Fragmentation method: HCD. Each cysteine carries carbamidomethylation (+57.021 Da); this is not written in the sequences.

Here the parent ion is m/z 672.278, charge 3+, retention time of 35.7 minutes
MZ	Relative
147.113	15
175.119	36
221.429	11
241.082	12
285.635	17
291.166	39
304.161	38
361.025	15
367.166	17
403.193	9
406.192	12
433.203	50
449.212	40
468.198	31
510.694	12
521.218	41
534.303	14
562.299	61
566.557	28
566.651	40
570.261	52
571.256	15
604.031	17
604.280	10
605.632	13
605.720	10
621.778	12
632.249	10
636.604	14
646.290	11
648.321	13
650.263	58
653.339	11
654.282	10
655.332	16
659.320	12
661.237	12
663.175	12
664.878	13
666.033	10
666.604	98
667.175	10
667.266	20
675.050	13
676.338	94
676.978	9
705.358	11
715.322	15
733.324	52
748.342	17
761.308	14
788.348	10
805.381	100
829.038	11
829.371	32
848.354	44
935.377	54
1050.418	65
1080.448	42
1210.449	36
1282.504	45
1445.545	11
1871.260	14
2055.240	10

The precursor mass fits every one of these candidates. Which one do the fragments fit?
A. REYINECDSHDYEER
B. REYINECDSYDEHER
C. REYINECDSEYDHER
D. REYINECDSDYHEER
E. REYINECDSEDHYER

D - REYINECDSDYHEER. Matched fragment ions of the b and y series: 15 for A, 17 for B, 14 for C, 21 for D and 15 for E.

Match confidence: 0.99
Explained peaks: 175.119 (y1 +R) | 304.161 (y2 +E) | 433.203 (y3 +E) | 570.261 (y4 +H) | 285.635 (y4++) | 733.324 (y5 +Y) | 367.166 (y5++) | 848.354 (y6 +D) | 935.377 (y7 +S) | 468.198 (y7++) | 1050.418 (y8 +D) | 1210.449 (y9 +C) | 605.720 (y9++) | 449.212 (b3 +REY) | 562.299 (b4 +I) | 676.338 (b5 +N) | 805.381 (b6 +E) | 403.193 (b6++) | 1080.448 (b8 +CD) | 1282.504 (b10 +SD) | 1445.545 (b11 +Y) | 715.322 (y5-H2O) | 661.237 (y10-H2O++) | 659.320 (b5-NH3) | 788.348 (b6-NH3) | 534.303 (a4) | 666.604 (p-NH3+++)